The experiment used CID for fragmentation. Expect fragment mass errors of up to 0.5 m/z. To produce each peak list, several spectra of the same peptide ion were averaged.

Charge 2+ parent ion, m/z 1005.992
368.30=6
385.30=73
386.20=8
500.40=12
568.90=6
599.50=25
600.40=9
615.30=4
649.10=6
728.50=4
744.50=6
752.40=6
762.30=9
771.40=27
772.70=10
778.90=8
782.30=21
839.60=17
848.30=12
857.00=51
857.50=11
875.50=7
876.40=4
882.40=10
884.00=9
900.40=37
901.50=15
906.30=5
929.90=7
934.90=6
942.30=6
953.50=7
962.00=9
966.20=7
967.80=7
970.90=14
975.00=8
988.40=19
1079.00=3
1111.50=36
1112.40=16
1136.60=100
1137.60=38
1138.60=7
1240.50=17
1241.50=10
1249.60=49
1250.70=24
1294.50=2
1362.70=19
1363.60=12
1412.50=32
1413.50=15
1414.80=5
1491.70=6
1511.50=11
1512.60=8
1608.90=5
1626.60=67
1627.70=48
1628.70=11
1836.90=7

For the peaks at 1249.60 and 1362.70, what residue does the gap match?
Subtraction gives 113.10, which matches the residue mass of leucine or isoleucine (L/I) (113.08).

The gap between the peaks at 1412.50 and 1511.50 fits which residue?
They sit 99.00 apart, and that matches valine (V) (residue mass 99.07).

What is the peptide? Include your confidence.
AFDDAEIIHVEGDVDPIR 0.99

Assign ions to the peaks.
y10+: 1136.60
y3+: 385.30
b15+: 1626.60
y11+: 1249.60
b15+ iso1: 1627.70
y10+ iso1: 1137.60
y8+: 900.40
b10+: 1111.50
b13+: 1412.50
y7+: 771.40
y5+: 599.50
y11+ iso1: 1250.70
y14++: 782.30
y12+: 1362.70
b11+: 1240.50
y15++: 839.60
b10+ iso1: 1112.40
y8+ iso1: 901.50
b13+ iso1: 1413.50
y17++: 970.90
y12+ iso1: 1363.60
y4+ or y9++: 500.40
b14+: 1511.50
b8-H2O+: 857.50
y8-H2O+: 882.40
b11+ iso1: 1241.50
b7+: 762.30
y5+ iso1: 600.40
y3+ iso1: 386.20
b14+ iso1: 1512.60
b8+: 875.50
b17+: 1836.90
y13+: 1491.70
b6+: 649.10
b7-H2O+: 744.50
y10++: 568.90
y3-NH3+: 368.30
b8+ iso1: 876.40

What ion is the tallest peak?
Peak at m/z 1136.60, assigned y10+: the last 10 residues (HVEGDVDPIR), charge 1+.

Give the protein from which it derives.
Obg-like ATPase 1 (SPAC27E2.03c, O13998), residues 125 to 142.